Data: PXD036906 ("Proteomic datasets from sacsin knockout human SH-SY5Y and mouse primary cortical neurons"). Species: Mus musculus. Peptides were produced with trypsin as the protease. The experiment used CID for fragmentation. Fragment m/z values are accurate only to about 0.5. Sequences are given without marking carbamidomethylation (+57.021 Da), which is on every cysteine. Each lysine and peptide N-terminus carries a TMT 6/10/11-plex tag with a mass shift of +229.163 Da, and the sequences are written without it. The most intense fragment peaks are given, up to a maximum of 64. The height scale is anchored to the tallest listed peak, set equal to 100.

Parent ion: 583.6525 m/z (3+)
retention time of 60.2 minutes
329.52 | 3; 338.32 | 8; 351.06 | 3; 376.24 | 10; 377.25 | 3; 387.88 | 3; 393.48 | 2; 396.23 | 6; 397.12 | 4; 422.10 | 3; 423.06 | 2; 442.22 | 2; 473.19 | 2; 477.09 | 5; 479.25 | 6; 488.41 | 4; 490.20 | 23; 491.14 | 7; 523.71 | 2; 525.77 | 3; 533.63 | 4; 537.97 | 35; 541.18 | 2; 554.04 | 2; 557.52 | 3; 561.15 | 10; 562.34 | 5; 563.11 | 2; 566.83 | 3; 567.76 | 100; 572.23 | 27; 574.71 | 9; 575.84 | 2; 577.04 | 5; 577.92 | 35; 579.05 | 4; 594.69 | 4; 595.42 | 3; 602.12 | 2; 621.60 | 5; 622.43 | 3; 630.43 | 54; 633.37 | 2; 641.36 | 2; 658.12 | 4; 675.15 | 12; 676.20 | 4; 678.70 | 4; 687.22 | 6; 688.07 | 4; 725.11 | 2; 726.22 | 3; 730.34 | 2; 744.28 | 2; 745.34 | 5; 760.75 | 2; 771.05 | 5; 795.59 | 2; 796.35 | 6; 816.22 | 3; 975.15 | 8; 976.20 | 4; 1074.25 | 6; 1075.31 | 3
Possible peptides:
1. LVESDSDVNANK, probability 99%
Molecular formula: C68[13C]8H127N17[15N]2O27; Theoretical neutral mass: 1747.9358 Da; Error: -0.1 ppm; Matched intensity: 36%; Cleavages seen: 6 of 11; Protein: Neuron navigator 1 (Nav1, Q8CH77); Observed mass: 1747.936 Da; Order not shown by the fragments: L1-V2, E3-D7
Interpreted peaks: 338.32: y4^2 | 376.24: y1 | 377.25: y1 isotope | 442.22: b2 | 490.20: y2 | 491.14: y2 isotope | 537.97: b8^2 | 561.15: y3 | 562.34: y3 isotope | 630.43: b10^2 | 675.15: y4 | 676.20: y4 isotope | 975.15: b7